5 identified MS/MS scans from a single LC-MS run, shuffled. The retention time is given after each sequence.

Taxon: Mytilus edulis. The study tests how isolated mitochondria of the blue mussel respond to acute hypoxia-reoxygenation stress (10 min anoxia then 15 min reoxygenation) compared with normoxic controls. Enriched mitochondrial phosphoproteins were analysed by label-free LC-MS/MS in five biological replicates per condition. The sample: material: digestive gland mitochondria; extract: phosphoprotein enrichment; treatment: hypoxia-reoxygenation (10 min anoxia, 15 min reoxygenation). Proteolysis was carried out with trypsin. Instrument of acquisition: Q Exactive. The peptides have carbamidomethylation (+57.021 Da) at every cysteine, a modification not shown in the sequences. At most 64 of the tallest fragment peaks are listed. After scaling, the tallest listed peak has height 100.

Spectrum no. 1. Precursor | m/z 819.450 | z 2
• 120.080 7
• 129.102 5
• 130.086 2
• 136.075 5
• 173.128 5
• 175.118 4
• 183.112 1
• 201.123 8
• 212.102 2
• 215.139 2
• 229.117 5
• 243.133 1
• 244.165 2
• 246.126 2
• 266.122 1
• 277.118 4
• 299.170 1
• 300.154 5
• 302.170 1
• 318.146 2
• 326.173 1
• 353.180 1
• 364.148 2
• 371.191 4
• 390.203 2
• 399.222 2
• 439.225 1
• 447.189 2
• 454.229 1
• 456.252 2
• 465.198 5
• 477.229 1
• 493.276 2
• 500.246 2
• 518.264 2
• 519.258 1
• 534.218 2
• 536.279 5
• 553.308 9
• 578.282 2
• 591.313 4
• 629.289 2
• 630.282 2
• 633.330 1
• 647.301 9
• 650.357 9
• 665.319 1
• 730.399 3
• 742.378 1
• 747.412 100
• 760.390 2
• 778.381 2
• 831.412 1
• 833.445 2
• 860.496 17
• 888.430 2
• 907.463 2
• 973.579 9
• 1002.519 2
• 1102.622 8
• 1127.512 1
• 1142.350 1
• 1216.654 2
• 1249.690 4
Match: SITSFEILPPPPPSR (99%)
Fragment matches: 175.12 [y1], 456.25 [y4], 553.31 [y5], 650.36 [y6], 747.41 [y7], 860.50 [y8], 973.58 [y9], 1102.62 [y10], 1249.69 [y11], 201.12 [b2], 302.17 [b3], 439.23 [y4-NH3], 633.33 [y6-NH3], 183.11 [b2-H2O], 371.19 [b4-H2O], 518.26 [b5-H2O], 647.30 [b6-H2O], 760.39 [b7-H2O], 173.13 [a2], 215.14 [internal-IT], 243.13 [internal-EI], 277.12 [internal-FE], 364.15 [internal-SFE], 390.20 [internal-FEI], 465.20 [internal-TSFE], 477.23 [internal-SFEI], 120.08 [imm. F]
Elution time: 102.5 minutes

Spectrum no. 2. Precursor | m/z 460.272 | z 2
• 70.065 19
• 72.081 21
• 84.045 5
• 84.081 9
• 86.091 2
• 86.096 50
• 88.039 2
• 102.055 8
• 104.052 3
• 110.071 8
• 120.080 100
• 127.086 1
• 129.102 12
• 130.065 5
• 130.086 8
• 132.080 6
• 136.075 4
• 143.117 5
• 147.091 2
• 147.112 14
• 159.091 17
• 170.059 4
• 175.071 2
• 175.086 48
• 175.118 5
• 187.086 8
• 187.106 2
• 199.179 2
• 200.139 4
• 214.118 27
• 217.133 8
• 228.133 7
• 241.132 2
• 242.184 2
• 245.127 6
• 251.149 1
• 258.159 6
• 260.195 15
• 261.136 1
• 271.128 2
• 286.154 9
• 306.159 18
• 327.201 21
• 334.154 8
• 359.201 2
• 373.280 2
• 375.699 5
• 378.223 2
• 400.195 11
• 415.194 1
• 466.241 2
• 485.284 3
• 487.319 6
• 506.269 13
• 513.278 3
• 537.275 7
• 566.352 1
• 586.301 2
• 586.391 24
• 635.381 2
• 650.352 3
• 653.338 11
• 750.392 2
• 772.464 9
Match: FWVNIIK (99%)
Fragment matches: 147.11 [y1], 260.20 [y2], 373.28 [y3], 487.32 [y4], 586.39 [y5], 772.46 [y6], 334.15 [b2], 129.10 [y1-H2O], 130.09 [y1-NH3], 242.18 [y2-H2O], 378.22 [y6-NH3^2+], 306.16 [a2], 200.14 [internal-NI-CO], 214.12 [internal-VN], 228.13 [internal-NI], 258.16 [internal-WV-CO], 286.15 [internal-WV], 327.20 [internal-VNI], 400.20 [internal-WVN], 513.28 [internal-WVNI], 72.08 [imm. V], 84.08 [imm. K-NH3], 86.10 [imm. L/I], 120.08 [imm. F], 159.09 [imm. W]
Elution time: 96.6 minutes

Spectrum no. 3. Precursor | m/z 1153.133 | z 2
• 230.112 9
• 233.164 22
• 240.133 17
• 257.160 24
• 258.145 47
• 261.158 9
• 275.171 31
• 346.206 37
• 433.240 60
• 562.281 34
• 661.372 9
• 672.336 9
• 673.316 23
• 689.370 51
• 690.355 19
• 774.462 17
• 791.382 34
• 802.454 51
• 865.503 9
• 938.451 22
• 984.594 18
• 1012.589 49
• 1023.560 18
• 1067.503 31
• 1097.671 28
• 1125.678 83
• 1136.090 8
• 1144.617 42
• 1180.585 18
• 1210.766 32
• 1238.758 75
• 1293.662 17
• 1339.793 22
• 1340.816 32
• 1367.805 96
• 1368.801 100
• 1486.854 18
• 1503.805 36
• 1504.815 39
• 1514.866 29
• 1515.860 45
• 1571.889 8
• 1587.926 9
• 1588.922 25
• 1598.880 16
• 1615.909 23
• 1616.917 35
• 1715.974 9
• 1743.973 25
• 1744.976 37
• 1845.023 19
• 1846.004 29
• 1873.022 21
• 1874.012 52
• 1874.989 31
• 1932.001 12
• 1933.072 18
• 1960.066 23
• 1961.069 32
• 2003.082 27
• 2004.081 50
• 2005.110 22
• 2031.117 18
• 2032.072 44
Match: FISANRLPLIIEFTQESAQK (99%)
Fragment matches: 275.17 [y2], 346.21 [y3], 433.24 [y4], 562.28 [y5], 791.38 [y7], 938.45 [y8], 1067.50 [y9], 1180.59 [y10], 1293.66 [y11], 1503.81 [y13], 261.16 [b2], 689.37 [b6], 802.45 [b7], 1012.59 [b9], 1125.68 [b10], 1238.76 [b11], 1367.81 [b12], 1514.87 [b13], 1615.91 [b14], 1743.97 [b15], 1873.02 [b16], 1960.07 [b17], 2031.12 [b18], 257.16 [y2-H2O], 258.15 [y2-NH3], 673.32 [y6-NH3], 672.34 [b6-NH3], 1598.88 [b14-NH3], 233.16 [a2], 661.37 [a6], 774.46 [a7], 984.59 [a9], 1210.77 [a11], 1587.93 [a14], 1715.97 [a15], 1845.02 [a16], 2003.08 [a18], 1144.62 [prec-NH3^2+], 230.11 [internal-TQ], 1368.80 [b12 13C], 1504.82 [y13 13C], 1515.86 [b13 13C], 1616.92 [b14 13C], 1744.98 [b15 13C], 1961.07 [b17 13C], 2004.08 [a18 13C]
Elution time: 119.1 minutes

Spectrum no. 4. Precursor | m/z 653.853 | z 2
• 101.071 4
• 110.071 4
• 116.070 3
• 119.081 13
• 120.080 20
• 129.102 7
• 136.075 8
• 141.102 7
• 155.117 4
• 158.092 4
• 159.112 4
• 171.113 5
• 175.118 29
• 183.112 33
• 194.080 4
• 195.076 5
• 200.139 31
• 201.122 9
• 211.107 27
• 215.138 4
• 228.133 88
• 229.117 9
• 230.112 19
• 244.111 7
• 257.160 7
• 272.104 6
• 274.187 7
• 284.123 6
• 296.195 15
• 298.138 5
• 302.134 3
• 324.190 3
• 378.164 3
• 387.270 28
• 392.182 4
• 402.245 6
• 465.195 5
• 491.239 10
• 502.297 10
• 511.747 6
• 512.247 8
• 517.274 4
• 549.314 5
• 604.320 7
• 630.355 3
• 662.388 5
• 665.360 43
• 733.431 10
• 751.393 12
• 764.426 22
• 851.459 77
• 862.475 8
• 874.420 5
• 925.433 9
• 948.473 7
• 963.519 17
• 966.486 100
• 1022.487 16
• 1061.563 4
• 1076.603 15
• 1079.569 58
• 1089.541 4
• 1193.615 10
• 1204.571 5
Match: LNIDSVYDIVR (99%)
Fragment matches: 175.12 [y1], 274.19 [y2], 387.27 [y3], 502.30 [y4], 665.36 [y5], 764.43 [y6], 851.46 [y7], 966.49 [y8], 1079.57 [y9], 1193.62 [y10], 228.13 [b2], 158.09 [y1-NH3], 257.16 [y2-NH3], 948.47 [y8-H2O], 1061.56 [y9-H2O], 211.11 [b2-NH3], 324.19 [b3-NH3], 200.14 [a2], 201.12 [internal-ID-CO], 229.12 [internal-ID], 284.12 [internal-DSV-H2O], 302.13 [internal-DSV], 378.16 [internal-VYD], 392.18 [internal-YDI], 465.20 [internal-DSVY], 136.08 [imm. Y]
Elution time: 112.3 minutes

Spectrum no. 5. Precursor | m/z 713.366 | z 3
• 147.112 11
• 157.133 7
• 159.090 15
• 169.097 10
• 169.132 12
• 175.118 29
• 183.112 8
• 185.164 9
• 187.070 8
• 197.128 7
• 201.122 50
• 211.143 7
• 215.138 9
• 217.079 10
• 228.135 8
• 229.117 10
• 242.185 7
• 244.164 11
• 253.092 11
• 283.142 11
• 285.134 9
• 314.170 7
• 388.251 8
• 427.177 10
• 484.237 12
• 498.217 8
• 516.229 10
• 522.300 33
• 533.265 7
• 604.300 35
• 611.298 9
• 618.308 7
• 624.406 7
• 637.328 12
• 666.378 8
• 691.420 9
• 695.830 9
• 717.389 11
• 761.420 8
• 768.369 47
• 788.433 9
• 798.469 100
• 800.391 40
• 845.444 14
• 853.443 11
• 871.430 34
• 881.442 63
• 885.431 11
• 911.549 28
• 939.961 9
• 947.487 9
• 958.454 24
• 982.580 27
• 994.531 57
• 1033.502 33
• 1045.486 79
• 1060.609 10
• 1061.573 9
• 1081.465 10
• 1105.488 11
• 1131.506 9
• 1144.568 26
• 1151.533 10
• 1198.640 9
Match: FHPLASDILVSSAYDFTVR (99%)
Fragment matches: 175.12 [y1], 522.30 [y4], 637.33 [y5], 800.39 [y6], 871.43 [y7], 958.45 [y8], 1045.49 [y9], 1144.57 [y10], 285.13 [b2], 768.37 [b7], 881.44 [b8], 994.53 [b9], 484.24 [internal-PLASD]
Elution time: 124.6 minutes